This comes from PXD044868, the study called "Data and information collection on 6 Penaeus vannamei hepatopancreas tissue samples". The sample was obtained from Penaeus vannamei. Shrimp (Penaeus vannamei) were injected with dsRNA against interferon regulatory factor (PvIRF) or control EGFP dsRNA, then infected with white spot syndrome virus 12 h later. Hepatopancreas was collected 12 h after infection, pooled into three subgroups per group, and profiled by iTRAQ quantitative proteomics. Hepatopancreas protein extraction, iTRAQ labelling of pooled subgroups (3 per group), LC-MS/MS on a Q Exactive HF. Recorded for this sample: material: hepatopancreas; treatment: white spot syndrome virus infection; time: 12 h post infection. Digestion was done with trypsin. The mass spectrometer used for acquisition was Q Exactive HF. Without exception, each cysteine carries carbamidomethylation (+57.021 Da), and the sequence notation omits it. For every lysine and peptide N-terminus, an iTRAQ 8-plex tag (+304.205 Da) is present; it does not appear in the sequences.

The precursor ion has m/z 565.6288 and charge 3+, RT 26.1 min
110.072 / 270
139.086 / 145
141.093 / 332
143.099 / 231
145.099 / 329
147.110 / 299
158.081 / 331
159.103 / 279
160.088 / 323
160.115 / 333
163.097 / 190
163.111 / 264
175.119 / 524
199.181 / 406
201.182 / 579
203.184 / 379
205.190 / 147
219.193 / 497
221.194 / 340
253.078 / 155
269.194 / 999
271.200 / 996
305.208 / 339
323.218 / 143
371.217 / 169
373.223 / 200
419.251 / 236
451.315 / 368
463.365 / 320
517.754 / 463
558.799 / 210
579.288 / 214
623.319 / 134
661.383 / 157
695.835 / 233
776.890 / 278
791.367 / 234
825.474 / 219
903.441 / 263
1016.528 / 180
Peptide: NLESRPDEFQR [99%]
Molecular formula: C65[13C]7H115N22[15N]O24
Precursor mass error: -2.6 ppm
Matched intensity: 17%
Backbone bonds with an ion: 6 of 10
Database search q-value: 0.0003
Observed mass: 1693.865 Da
Assigned peaks: 175.12 y1+ | 579.29 y4+ | 791.37 y6+ | 517.75 y8++ | 419.25 b1+ | 661.38 b3+ | 558.80 b7++ | 623.32 b8++